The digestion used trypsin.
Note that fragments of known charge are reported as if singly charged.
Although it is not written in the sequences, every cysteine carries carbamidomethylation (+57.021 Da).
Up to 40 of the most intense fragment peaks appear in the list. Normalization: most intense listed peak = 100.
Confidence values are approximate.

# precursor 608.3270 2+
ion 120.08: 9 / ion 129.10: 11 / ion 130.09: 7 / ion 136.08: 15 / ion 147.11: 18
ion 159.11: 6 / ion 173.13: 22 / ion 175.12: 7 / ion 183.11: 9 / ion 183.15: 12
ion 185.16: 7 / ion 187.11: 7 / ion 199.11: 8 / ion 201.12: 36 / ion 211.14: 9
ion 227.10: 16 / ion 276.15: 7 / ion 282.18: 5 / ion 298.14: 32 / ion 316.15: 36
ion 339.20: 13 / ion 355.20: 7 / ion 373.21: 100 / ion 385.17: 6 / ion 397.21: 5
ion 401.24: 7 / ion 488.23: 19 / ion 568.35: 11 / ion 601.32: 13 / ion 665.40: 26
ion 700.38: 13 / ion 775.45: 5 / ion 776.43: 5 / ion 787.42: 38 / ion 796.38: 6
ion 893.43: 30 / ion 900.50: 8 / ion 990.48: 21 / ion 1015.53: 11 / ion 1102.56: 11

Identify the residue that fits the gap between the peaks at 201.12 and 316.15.
gap=115.03; residue=aspartate (D); residue mass=115.03

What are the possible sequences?
- LSDISVIDPEK (confident)

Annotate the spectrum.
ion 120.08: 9 unassigned / ion 129.10: 11 y1-18 / ion 130.09: 7 y1-17 / ion 136.08: 15 unassigned / ion 147.11: 18 y1
ion 159.11: 6 internal SV-28 / ion 173.13: 22 a2 / ion 175.12: 7 unassigned / ion 183.11: 9 b2-18 / ion 183.15: 12 unassigned
ion 185.16: 7 unassigned / ion 187.11: 7 internal SV / ion 199.11: 8 internal PE-28 / ion 201.12: 36 b2 / ion 211.14: 9 unassigned
ion 227.10: 16 internal PE / ion 276.15: 7 y2 / ion 282.18: 5 unassigned / ion 298.14: 32 b3-18 / ion 316.15: 36 b3
ion 339.20: 13 unassigned / ion 355.20: 7 y3-18 / ion 373.21: 100 y3 / ion 385.17: 6 unassigned / ion 397.21: 5 unassigned
ion 401.24: 7 unassigned / ion 488.23: 19 y4 / ion 568.35: 11 unassigned / ion 601.32: 13 y5 / ion 665.40: 26 unassigned
ion 700.38: 13 y6 / ion 775.45: 5 unassigned / ion 776.43: 5 unassigned / ion 787.42: 38 y7 / ion 796.38: 6 unassigned
ion 893.43: 30 unassigned / ion 900.50: 8 y8 / ion 990.48: 21 unassigned / ion 1015.53: 11 y9 / ion 1102.56: 11 y10

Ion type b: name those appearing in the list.
b2 and b3.

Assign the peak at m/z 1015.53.
The signal at m/z 1015.53 is annotated y9: the last 9 residues (DISVIDPEK), charge 1+.

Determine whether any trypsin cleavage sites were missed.
Missed sites: 0.

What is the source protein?
U6 snRNA-associated Sm-like protein LSm2 (LOC118280304, A0A2H1WFD9, Spodoptera frugiperda), residues 40 to 50.